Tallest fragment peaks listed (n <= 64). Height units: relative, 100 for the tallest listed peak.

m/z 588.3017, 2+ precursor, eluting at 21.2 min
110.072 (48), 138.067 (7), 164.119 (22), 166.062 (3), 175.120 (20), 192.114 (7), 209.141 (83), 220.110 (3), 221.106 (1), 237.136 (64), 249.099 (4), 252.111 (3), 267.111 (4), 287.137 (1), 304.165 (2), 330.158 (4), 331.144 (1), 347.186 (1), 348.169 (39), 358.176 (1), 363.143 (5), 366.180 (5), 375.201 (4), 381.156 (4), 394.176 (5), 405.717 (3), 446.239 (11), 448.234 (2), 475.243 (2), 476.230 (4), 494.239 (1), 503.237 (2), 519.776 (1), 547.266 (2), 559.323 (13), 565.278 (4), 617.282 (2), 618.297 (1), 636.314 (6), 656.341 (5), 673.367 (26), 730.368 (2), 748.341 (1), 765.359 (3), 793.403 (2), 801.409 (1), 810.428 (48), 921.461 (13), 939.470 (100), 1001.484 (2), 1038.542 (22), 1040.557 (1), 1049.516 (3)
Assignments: {"175.120": "y1 +R", "304.165": "y2 +E", "375.201": "y3 +A", "446.239": "y4 +A", "559.323": "y5 +L", "673.367": "y6 +N", "810.428": "y7 +H", "405.717": "y7++", "939.470": "y8 +E", "1038.542": "y9 +V", "519.776": "y9++", "237.136": "b2 +HV", "366.180": "b3 +E", "503.237": "b4 +H", "617.282": "b5 +N", "730.368": "b6 +L", "801.409": "b7 +A", "1001.484": "b9 +AE", "287.137": "y2-NH3", "358.176": "y3-NH3", "656.341": "y6-NH3", "793.403": "y7-NH3", "921.461": "y8-H2O", "348.169": "b3-H2O", "209.141": "a2", "475.243": "a4", "249.099": "int(EH-H2O)", "252.111": "int(HN)", "267.111": "int(EH)", "363.143": "int(EHN-H2O)", "381.156": "int(EHN)", "494.239": "int(EHNL)", "110.072": "immonium H"}
Possible identities: {"HVEHNLAAER": "confident"}
Mods: none
Calculated mass: 1174.5843 Da
Intensity explained: 87%
Bond coverage: 9 of 9
From protein: Acetyl-coenzyme A thioesterase (ACOT12, Q8WYK0)
Precursor neutral mass: 1174.589 Da

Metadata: Taxon: Homo sapiens. Fragmented by HCD.